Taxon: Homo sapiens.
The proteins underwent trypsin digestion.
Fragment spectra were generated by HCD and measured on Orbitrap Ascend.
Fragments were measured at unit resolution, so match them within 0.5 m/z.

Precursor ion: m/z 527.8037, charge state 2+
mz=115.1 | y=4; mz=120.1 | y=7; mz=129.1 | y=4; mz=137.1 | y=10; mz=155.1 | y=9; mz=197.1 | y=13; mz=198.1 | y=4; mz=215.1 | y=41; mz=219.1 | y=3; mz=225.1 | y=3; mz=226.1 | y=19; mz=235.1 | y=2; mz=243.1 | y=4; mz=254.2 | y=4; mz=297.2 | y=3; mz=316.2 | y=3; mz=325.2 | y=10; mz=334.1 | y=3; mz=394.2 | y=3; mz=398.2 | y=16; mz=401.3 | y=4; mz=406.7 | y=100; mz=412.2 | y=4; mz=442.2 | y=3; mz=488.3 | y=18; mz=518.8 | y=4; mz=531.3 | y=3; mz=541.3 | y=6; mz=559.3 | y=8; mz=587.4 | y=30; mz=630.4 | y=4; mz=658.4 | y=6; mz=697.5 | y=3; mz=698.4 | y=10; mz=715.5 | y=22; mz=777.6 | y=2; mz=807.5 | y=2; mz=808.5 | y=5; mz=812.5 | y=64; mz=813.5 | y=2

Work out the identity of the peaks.
m/z 120.1: immonium F
m/z 137.1: y1-H2O
m/z 155.1: y1
m/z 215.1: a2
m/z 225.1: b2-H2O
m/z 226.1: b2-NH3
m/z 243.1: b2
m/z 254.2: y2
m/z 401.3: y3
m/z 406.7: y7++
m/z 488.3: y4
m/z 518.8: parent-H2O++
m/z 587.4: y5
m/z 697.5: y6-H2O
m/z 698.4: y6-NH3
m/z 715.5: y6
m/z 812.5: y7
m/z 813.5: y7 isotope

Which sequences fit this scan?
ELPQVSFVK(+8.01)
Certainty: 0.99

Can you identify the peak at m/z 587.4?
The identity of the m/z 587.4 peak is y5: the last 5 residues (VSFVK), charge 1+.

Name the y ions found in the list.
y1, y2, y3, y4, y5, y6 and y7.

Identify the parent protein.
Glutaredoxin-3 (GLRX3, O76003), residues 59 to 67.

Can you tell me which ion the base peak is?
The peak at m/z 406.7 is y7++: the last 7 residues (PQVSFVK), charge 2+.